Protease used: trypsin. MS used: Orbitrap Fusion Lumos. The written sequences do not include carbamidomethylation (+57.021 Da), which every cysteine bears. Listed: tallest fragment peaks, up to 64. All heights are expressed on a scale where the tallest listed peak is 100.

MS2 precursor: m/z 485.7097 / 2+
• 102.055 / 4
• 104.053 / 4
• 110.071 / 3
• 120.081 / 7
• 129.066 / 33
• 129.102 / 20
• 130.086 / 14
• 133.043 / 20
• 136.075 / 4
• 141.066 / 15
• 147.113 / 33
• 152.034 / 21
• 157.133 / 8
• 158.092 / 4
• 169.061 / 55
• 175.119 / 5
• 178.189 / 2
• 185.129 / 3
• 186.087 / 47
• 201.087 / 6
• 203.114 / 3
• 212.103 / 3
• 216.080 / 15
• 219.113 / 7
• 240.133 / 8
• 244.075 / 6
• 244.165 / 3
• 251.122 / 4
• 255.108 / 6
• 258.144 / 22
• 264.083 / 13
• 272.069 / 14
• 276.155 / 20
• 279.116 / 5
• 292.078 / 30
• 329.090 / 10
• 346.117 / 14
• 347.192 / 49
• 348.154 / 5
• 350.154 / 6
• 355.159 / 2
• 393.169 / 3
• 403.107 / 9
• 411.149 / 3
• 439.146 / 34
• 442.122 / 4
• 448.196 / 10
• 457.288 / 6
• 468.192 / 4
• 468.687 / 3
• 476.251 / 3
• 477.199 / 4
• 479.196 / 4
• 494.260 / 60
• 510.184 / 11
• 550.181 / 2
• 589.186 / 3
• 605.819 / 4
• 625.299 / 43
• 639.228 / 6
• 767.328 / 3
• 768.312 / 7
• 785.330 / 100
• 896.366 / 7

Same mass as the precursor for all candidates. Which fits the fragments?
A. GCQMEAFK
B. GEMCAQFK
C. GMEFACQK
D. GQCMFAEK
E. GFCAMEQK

GQCMFAEK, labeled D.

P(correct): 99%
Ions assigned:
m/z 102.055: imm(E)
m/z 104.053: imm(M)
m/z 120.081: imm(F)
m/z 129.102: y1-H2O+
m/z 130.086: y1-NH3+
m/z 133.043: imm(C(cam))
m/z 147.113: y1+
m/z 158.092: a2+
m/z 169.061: b2-NH3+
m/z 186.087: b2+
m/z 201.087: internal AE
m/z 219.113: internal FA
m/z 251.122: internal MF-CO
m/z 258.144: y2-H2O+
m/z 264.083: internal CM-CO
m/z 276.155: y2+
m/z 279.116: internal MF
m/z 292.078: internal CM
m/z 329.090: b3-NH3+
m/z 346.117: b3+
m/z 347.192: y3+
m/z 348.154: internal FAE
m/z 350.154: internal MFA
m/z 393.169: y6++
m/z 439.146: internal CMF
m/z 448.196: y7-H2O++
m/z 476.251: y4-H2O+
m/z 477.199: precursor-NH3++
m/z 479.196: internal MFAE
m/z 494.260: y4+
m/z 510.184: internal CMFA
m/z 625.299: y5+
m/z 785.330: y6+
m/z 896.366: y7-NH3+